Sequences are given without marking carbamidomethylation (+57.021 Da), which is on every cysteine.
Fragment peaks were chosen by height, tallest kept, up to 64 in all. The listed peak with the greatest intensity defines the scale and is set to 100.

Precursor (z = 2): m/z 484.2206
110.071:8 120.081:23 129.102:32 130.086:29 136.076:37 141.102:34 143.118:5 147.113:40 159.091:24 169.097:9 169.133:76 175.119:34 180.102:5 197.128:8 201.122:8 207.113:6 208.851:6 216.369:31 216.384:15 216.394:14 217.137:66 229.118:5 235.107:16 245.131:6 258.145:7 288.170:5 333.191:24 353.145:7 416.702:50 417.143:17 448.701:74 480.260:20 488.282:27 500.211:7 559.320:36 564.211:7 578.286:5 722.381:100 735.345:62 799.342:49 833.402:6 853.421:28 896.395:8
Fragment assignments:
y7++ 448.701
y6-CH4SO 735.345
y7-CH4SO++ 416.702
y6 799.342
y1 147.113
a2 141.102
y1-H2O 129.102
y1-NH3 130.086
y2 333.191
imm W 159.091
imm F 120.081
y3 480.260
int PGM(ox)D 417.143
b2 169.097
y7 896.395
int PGM(ox)DF 564.211
Call: APGM(ox)DFWK, confident, 99%
PTMs: oxidation on M4
Monoisotopic mass: 966.4269 Da
Backbone bonds with an ion: 5 of 7
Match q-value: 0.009
Observed mass: 966.427 Da
Residues whose order the peaks leave open: G3-D5

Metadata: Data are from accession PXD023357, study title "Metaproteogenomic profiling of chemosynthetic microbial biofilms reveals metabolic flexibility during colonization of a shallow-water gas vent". Recorded for this sample: organism: microbial mat metagenome (Epsilon- and Gammaproteobacteria); material: filamentous microbial biofilm; setting: shallow-water marine gas vent, about 3 m depth; extract: total protein, Laemmli buffer and urea, in-gel trypsin digest; method: label-free nanoLC-MS/MS, C18, Q Exactive HF, data-dependent acquisition. Enzymatic digestion was performed using trypsin.